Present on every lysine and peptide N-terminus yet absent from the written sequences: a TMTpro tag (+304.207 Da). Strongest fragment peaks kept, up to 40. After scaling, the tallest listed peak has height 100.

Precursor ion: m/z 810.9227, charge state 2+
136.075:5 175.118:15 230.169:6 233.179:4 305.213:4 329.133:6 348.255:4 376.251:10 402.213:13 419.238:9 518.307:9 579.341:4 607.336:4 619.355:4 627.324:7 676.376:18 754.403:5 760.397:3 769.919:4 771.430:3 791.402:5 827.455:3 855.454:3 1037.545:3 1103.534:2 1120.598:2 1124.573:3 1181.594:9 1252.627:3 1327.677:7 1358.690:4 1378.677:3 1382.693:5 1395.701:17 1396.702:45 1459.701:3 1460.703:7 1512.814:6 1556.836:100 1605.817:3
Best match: AGSSFTM[Oxidation]TVPFR
Certainty: 0.99
Modified residues: oxidation on M7
Molecular formula: C66[13C]7H114N16[15N]2O21S
Mass error: +0.4 ppm
Explained intensity: 28%
Bond coverage: 8 of 11
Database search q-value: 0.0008
Species: Mus musculus
Neutral mass: 1619.831 Da
Order taken from the database: G2-S4, P10-F11
Ions assigned:
y1: 175.118
whole tag: 305.213
a1: 348.255
b1: 376.251
y3-NH3: 402.213
y3: 419.238
y4: 518.307
a4: 579.341
b4: 607.336
y5: 619.355
b5: 754.403
a6: 827.455
b6: 855.454
y9-CH4SO: 1037.545
b8: 1103.534
y10-CH4SO: 1124.573
y11-CH4SO: 1181.594

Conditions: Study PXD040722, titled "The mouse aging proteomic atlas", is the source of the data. Source species: Mus musculus. Proteins were cut into peptides with trypsin. Data acquired on Orbitrap Fusion Lumos.